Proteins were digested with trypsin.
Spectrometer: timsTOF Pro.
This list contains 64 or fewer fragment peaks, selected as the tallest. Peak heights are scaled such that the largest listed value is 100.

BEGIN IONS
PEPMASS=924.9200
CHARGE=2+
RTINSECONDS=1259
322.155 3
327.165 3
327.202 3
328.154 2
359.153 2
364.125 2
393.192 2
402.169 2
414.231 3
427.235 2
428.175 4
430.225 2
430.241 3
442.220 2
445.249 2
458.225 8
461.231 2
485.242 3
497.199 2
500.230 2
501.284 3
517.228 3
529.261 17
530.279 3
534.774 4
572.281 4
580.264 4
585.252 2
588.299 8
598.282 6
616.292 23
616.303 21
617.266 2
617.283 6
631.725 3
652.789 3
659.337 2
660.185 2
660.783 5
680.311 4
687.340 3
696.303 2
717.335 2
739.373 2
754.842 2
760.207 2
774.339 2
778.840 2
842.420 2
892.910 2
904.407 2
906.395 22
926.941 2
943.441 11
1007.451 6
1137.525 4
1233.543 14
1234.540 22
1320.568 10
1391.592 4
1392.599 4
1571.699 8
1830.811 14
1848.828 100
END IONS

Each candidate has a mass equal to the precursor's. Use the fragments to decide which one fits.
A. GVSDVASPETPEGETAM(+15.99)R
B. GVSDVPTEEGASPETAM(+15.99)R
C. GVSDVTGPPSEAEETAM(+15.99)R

The answer is A.

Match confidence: 99%
Ion assignments: 322.155 (y2) | 359.153 (b4) | 393.192 (y3) | 430.241 (y4-64) | 458.225 (b5) | 529.261 (b6) | 585.252 (int. PEGETA) | 588.299 (a7) | 598.282 (b7-18) | 616.292 (b7) | 616.303 (y6-64) | 617.266 (y11(2+)) | 660.783 (y12(2+)) | 680.311 (y6) | 696.303 (y13(2+)) | 892.910 (prec-64(2+)) | 906.395 (y8) | 943.441 (b10) | 1007.451 (y9) | 1233.543 (y11) | 1320.568 (y12) | 1391.592 (y13) | 1392.599 (y13 isotope) | 1848.828 (prec)